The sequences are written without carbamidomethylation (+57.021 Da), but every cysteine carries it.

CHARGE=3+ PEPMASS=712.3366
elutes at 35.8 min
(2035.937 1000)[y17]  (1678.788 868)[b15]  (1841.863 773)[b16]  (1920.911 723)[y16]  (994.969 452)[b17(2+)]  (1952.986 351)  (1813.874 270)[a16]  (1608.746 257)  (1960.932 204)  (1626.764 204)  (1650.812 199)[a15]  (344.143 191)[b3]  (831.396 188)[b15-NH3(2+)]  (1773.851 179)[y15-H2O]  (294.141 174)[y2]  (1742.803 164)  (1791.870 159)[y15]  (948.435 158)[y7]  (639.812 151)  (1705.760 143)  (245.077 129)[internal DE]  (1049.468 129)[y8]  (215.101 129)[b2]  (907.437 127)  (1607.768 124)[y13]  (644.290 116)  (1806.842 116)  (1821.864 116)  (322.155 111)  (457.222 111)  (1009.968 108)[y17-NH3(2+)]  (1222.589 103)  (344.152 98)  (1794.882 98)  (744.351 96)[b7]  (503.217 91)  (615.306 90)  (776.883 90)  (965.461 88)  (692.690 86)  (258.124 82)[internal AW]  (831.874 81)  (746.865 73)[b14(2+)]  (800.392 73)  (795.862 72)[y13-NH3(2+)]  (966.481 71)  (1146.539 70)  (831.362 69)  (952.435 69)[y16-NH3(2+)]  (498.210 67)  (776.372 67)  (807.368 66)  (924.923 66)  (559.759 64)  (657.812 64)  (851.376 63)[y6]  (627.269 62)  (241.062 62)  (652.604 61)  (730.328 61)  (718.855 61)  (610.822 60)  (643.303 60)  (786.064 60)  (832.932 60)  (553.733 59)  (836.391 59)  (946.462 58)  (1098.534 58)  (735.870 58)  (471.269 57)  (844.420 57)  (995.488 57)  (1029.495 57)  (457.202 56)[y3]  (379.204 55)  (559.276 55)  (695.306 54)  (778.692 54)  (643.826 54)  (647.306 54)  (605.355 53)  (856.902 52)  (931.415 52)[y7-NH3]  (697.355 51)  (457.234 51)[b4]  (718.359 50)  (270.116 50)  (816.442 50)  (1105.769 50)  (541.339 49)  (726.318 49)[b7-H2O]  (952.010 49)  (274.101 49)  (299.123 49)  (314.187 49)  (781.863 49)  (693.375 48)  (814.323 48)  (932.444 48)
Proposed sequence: VDEIATDVDKTPHAWYFQ, 0.99
Error: -6.0 ppm
Explained intensity: 53%
Bonds covered: 13 of 17
From protein: Aspartate carbamoyltransferase catalytic subunit (pyrB, P0A788)
Protein positions: 271-288
Species: Escherichia coli
Measured neutral mass: 2133.988 Da
Order taken from the database: T6-D7, V8-K10, H13-A14

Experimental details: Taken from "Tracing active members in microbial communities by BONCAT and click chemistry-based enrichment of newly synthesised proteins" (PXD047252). The study's record names Saccharomyces cerevisiae and Escherichia coli str. K-12 substr. W3110. The sample: extract: newly synthesised protein eluate (amino acid-blocked streptavidin beads). Protease: trypsin. Acquisition was done on Bruker Daltonics timsTOF series.